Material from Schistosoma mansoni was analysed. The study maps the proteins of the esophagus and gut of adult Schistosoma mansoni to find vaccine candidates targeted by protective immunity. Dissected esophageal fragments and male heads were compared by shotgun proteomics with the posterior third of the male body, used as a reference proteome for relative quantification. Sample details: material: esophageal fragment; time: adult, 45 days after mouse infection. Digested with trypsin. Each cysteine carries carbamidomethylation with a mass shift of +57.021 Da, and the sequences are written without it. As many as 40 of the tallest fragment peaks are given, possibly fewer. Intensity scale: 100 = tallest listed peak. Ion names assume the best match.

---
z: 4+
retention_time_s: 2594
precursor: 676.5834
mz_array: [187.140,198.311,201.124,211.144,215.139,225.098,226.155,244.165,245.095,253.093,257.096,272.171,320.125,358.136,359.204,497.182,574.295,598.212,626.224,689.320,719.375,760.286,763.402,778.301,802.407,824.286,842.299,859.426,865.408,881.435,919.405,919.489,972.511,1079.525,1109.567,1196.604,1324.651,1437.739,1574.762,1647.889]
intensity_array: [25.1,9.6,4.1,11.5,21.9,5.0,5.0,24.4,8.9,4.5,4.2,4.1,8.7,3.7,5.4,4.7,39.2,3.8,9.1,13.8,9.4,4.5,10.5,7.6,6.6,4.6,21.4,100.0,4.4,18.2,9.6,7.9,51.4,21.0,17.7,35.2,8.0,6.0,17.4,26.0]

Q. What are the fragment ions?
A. y2 at 272.171; y3 at 359.204; y5 at 574.295; y6 at 689.320; y7 at 802.407; y8 at 859.426; y9 at 972.511; y10 at 1109.567; y11 at 1196.604; y12 at 1324.651; y13 at 1437.739; y13++ at 719.375; y15 at 1647.889; b2 at 215.139; internal-PI at 211.144; internal-SH at 225.098; internal-PM(ox) at 245.095; internal-HD at 253.093; internal-PM(ox)HD at 497.182; internal-PM(ox)HDE at 626.224

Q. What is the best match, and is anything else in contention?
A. ITPM(ox)HDESEPILQSHLGLDSQSPR [99%]

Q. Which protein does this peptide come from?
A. Putative ankyrin 2,3/unc44 (A0A3Q0KP19), residues 1813 to 1836; it is shared, with other genes numbering 1.

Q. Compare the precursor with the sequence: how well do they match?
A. The theoretical value, m/z 676.5815, yields a relative error of +2.8 ppm.